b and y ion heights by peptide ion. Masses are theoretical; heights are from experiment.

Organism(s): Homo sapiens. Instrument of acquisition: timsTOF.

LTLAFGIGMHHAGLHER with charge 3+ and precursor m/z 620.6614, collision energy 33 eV
572.775 698 y10(2+)
611.326 398 y5
657.828 569 y12(2+)
682.363 107 y6
731.362 999 y13(2+)
766.881 838 y14(2+)
819.422 387 y7
823.423 719 y15(2+)
956.481 365 y8
1257.627 494 y11
1461.717 473 y13

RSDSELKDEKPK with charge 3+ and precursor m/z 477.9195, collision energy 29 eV
244.166 310 y2
359.167 433 b3
372.716 676 y6(2+)
429.258 424 y7(2+)
446.199 641 b4
466.228 486 b8(2+)
501.303 424 y4
537.295 88 y9(2+)
575.242 999 b5
594.796 371 b10(2+)
594.809 239 y10(2+)
616.330 279 y5
688.326 605 b6
744.425 265 y6
816.421 469 b7
857.509 460 y7
1060.491 287 b9
1073.584 195 y9

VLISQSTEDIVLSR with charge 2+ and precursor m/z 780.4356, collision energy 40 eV
213.160 431 b2
262.151 301 y2
326.244 254 b3
375.235 148 y3
413.276 999 b4
474.303 497 y4
541.334 372 b5
587.388 597 y5
628.366 355 b6
702.414 461 y6
729.414 319 b7
831.457 136 y7
932.505 751 y8
973.484 372 b9
1019.537 165 y9
1086.568 431 b10
1147.595 497 y10
1234.627 473 y11
1347.711 124 y12

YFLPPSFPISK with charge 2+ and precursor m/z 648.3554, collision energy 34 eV
234.145 707 y2
311.139 999 b2
678.382 305 y6
775.435 621 y7
872.488 755 y8
985.572 707 y9